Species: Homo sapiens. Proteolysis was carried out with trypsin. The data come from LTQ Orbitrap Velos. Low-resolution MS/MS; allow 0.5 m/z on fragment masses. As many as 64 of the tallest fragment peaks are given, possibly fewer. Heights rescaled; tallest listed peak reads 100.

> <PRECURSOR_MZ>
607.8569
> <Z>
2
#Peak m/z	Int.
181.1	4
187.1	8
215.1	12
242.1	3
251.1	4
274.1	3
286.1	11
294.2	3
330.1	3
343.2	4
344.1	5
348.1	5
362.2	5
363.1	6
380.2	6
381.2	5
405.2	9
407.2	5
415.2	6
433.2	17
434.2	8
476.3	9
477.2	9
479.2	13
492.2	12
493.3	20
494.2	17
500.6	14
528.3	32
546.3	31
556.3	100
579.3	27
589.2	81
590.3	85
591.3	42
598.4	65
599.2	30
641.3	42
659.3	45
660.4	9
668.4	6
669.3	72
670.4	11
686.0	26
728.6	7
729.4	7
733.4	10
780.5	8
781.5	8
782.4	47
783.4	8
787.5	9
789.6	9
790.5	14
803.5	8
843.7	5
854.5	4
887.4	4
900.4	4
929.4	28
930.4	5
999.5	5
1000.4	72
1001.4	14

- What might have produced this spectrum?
  TIAFLLPMFR(+6)
Conf.: high, 99%
Next best: none

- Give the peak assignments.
  181.1 y1 | 556.3 y4 | 669.3 y5 | 782.4 y6 | 929.4 y7 | 1000.4 y8 | 215.1 b2 | 286.1 b3 | 433.2 b4 | 546.3 b5 | 659.3 b6 | 887.4 b8 | 415.2 b4-H2O | 528.3 b5-H2O | 641.3 b6-H2O | 187.1 a2 | 405.2 a4 | 598.4 parent-H2O^2+ | 660.4 b6 iso1 | 670.4 y5 iso1 | 783.4 y6 iso1 | 930.4 y7 iso1 | 1001.4 y8 iso1

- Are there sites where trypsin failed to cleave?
  Missed cleavages: none.

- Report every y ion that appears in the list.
  y1, y4, y5, y6, y7 and y8.